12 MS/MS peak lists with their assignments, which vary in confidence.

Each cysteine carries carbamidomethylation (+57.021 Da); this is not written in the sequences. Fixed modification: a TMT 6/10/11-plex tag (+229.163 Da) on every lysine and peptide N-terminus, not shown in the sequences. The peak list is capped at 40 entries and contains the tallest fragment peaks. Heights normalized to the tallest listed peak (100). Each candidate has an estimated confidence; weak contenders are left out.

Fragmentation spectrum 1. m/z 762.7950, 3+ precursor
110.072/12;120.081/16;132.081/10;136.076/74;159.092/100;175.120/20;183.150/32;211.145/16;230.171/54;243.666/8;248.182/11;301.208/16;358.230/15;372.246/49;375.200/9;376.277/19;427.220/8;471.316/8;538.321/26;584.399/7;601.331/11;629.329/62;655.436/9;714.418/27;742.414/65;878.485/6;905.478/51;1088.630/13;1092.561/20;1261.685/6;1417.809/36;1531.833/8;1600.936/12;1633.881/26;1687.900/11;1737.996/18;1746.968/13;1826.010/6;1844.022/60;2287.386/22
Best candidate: QILAPVVKEIMDDK, highly likely
Theoretical neutral mass: 2285.3637 Da
Backbone bonds with an ion: 5 of 13
Peak annotations:
intact tag: 230.171
b1: 358.230
y1: 376.277
b2: 471.316
b3: 584.399
b4: 655.436
y8-H2O: 1417.809

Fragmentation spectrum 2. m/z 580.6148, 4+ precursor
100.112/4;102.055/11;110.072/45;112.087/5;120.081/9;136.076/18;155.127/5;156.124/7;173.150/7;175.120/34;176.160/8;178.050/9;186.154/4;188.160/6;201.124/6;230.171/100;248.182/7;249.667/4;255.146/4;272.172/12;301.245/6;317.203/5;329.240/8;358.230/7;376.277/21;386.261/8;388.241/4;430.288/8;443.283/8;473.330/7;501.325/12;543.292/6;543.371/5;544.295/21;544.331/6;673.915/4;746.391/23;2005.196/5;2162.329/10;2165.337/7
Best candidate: SLLSAEEAAKQKK, highly likely
Theoretical neutral mass: 2318.4345 Da
Backbone bonds with an ion: 4 of 12
Peak annotations:
imm. E: 102.055
intact tag: 230.171
b1: 317.203
y1: 376.277
b2: 430.288
b3: 543.371

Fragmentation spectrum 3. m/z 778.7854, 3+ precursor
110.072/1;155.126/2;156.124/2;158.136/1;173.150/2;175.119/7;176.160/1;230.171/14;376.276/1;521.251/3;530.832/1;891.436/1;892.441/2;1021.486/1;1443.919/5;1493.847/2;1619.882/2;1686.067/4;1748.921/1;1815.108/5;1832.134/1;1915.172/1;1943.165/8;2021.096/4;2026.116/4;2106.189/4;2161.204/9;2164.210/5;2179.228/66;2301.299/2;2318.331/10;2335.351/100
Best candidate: KELQKELQEQMSR, highly likely
Theoretical neutral mass: 2333.3346 Da
Backbone bonds with an ion: 3 of 12
Peak annotations:
y1: 175.119
intact tag: 230.171
y4: 521.251
y7: 891.436
b6: 1443.919

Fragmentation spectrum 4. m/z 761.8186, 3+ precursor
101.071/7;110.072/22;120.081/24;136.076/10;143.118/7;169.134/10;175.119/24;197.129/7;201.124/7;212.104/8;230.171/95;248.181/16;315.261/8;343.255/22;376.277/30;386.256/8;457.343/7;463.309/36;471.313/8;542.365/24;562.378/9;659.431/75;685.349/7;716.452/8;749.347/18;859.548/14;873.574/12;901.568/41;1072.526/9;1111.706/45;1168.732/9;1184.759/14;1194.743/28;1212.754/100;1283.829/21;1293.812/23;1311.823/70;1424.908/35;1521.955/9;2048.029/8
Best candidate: WKQPLTVIVTPVSK, almost certain
Theoretical neutral mass: 2282.4335 Da
Backbone bonds with an ion: 9 of 13
Peak annotations:
imm. Q: 101.071
int PV-CO: 169.134
int PV: 197.129
int TV: 201.124
intact tag: 230.171
y1: 376.277
y2: 463.309
y3: 562.378
y4: 659.431
y6: 859.548
a3: 873.574
b3: 901.568
b5: 1111.706
a6: 1184.759
b6-H2O: 1194.743
b6: 1212.754
a7: 1283.829
b7-H2O: 1293.812
b7: 1311.823
b8: 1424.908

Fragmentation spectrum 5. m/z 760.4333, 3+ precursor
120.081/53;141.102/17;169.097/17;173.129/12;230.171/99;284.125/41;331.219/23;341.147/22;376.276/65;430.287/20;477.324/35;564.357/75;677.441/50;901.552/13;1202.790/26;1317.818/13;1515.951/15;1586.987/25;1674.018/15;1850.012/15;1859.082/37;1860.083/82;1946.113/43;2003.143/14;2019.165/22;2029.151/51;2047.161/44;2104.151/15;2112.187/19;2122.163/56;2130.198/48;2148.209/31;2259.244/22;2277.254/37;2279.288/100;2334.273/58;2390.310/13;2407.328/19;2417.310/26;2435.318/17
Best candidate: TVWSSGDDKEQLVK, highly likely
Theoretical neutral mass: 2278.2777 Da
Backbone bonds with an ion: 5 of 13
Peak annotations:
intact tag: 230.171
b1: 331.219
y1: 376.276
b2: 430.287
y6: 1202.790
y7: 1317.818
y12: 1850.012
parent: 2279.288

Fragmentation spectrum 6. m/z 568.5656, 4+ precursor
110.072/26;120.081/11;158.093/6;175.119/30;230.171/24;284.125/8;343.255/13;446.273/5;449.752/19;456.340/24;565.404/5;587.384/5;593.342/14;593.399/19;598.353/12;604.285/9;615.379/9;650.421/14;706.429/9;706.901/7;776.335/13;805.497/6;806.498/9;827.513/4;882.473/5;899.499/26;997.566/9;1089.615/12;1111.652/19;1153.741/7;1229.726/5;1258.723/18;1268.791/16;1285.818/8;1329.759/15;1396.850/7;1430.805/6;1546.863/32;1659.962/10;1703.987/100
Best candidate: ILHGFKNQVGDENWR, almost certain
Theoretical neutral mass: 2270.2326 Da
Backbone bonds with an ion: 9 of 14
Peak annotations:
imm. H: 110.072
imm. F: 120.081
y1-NH3: 158.093
y1: 175.119
intact tag: 230.171
b1: 343.255
b2: 456.340
a3: 565.404
b3: 593.399
y4: 604.285
b4: 650.421
y6: 776.335
b7: 1268.791
b8: 1396.850

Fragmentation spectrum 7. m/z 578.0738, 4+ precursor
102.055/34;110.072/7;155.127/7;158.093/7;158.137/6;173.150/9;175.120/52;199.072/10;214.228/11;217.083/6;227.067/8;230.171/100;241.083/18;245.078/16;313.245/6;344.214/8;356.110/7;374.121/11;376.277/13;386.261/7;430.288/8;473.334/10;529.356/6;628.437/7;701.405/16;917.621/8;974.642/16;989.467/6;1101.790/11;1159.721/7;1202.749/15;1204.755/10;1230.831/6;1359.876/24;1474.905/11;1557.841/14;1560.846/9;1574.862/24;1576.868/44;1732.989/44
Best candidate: VTVGDTSCTGQGPSKK, highly likely
Theoretical neutral mass: 2308.2665 Da
Backbone bonds with an ion: 7 of 15
Peak annotations:
intact tag: 230.171
y1: 376.277
b2: 430.288
b3: 529.356
b5: 701.405
y4: 917.621
y5: 974.642
y7: 1159.721

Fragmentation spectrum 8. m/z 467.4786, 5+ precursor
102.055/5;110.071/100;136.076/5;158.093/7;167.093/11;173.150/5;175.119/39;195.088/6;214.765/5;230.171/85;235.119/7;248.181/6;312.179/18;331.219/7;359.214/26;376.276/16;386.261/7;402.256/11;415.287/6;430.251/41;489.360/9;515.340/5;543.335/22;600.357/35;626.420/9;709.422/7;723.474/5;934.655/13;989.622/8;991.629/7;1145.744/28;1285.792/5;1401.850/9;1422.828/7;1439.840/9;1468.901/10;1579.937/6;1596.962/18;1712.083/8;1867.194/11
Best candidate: EALGHQEKLKAEHR, almost certain
Theoretical neutral mass: 2332.3584 Da
Backbone bonds with an ion: 8 of 13
Peak annotations:
imm. E: 102.055
imm. H: 110.071
y1-NH3: 158.093
int GH-CO: 167.093
y1: 175.119
int GH: 195.088
intact tag: 230.171
y2: 312.179
a1: 331.219
b1: 359.214
a2: 402.256
b2: 430.251
a3: 515.340
b3: 543.335
b4: 600.357
y8: 1468.901
y9-NH3: 1579.937
y9: 1596.962

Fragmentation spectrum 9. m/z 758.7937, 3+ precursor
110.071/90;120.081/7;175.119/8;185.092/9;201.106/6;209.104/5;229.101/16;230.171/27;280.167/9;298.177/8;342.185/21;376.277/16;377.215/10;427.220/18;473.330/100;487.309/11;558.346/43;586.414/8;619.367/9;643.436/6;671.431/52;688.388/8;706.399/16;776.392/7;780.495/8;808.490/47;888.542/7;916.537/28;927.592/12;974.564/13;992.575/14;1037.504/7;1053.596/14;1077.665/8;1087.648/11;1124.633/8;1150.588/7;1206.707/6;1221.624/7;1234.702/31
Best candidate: SVAAIHPSLEIPMLIPK, almost certain
Theoretical neutral mass: 2273.3587 Da
Backbone bonds with an ion: 10 of 16
Peak annotations:
imm. H: 110.071
int PS: 185.092
int PM-CO: 201.106
int PM: 229.101
intact tag: 230.171
int PSL-H2O: 280.167
int PSL: 298.177
int IPM: 342.185
y1: 376.277
int PSLE: 427.220
y2: 473.330
b3: 487.309
b4: 558.346
y3: 586.414
a5: 643.436
b5: 671.431
a6: 780.495
b6: 808.490
y6: 927.592
b8-H2O: 974.564
b8: 992.575
b9-H2O: 1087.648
a10: 1206.707
b10: 1234.702

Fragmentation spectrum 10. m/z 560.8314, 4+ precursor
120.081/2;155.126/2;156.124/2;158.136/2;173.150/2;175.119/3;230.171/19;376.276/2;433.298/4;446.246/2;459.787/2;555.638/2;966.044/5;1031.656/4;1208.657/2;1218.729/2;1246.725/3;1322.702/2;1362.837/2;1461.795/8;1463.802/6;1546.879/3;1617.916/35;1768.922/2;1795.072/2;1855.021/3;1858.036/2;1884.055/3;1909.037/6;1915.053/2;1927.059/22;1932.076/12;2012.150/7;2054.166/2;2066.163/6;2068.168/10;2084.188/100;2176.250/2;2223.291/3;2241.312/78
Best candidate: SEFEKENQKGK, highly likely
Theoretical neutral mass: 2239.2984 Da
Backbone bonds with an ion: 5 of 10
Peak annotations:
imm. F: 120.081
intact tag: 230.171
y1: 376.276
y2: 433.298
b2: 446.246
b6: 1208.657
b7: 1322.702
y9: 1795.072

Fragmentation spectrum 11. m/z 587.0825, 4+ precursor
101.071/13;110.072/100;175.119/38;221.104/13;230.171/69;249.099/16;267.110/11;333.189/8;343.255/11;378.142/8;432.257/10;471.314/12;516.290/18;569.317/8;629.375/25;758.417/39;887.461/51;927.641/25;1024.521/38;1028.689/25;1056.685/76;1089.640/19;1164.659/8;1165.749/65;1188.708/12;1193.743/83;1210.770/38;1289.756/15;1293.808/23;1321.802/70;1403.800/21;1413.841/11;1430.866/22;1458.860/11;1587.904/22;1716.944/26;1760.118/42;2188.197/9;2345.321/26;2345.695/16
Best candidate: LQVKEHQHEEIQNVR, almost certain
Theoretical neutral mass: 2344.3017 Da
Backbone bonds with an ion: 11 of 14
Peak annotations:
imm. Q: 101.071
imm. H: 110.072
y1: 175.119
intact tag: 230.171
int EH-H2O: 249.099
int EH: 267.110
b1: 343.255
b2: 471.314
y4: 516.290
y5: 629.375
y6: 758.417
y7: 887.461
b4: 927.641
y8: 1024.521
a5: 1028.689
b5: 1056.685
a6: 1165.749
b6: 1193.743
a7: 1293.808
b7: 1321.802
a8: 1430.866
b8: 1458.860
b9: 1587.904
b10: 1716.944
parent: 2345.321

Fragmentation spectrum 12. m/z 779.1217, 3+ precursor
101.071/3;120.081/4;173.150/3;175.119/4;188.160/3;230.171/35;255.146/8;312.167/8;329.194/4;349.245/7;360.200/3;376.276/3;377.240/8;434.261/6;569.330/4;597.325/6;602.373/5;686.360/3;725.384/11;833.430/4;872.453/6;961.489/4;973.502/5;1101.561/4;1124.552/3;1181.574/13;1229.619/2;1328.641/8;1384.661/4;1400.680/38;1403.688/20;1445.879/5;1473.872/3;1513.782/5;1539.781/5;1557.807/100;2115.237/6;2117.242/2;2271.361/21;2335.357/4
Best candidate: SAAETVTKGGIM[Oxidation]LPEK, about even
Peak annotations:
intact tag: 230.171
y1: 376.276
y3: 602.373
a11: 1445.879
b11: 1473.872
parent: 2335.357

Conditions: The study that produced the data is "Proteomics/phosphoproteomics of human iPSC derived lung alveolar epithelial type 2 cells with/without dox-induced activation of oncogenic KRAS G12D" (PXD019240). The sample comes from Homo sapiens. Proteolysis: trypsin. The mass spectrometer was Q Exactive HF-X. Fragments with a clear isotope pattern were recalculated as singly charged ions.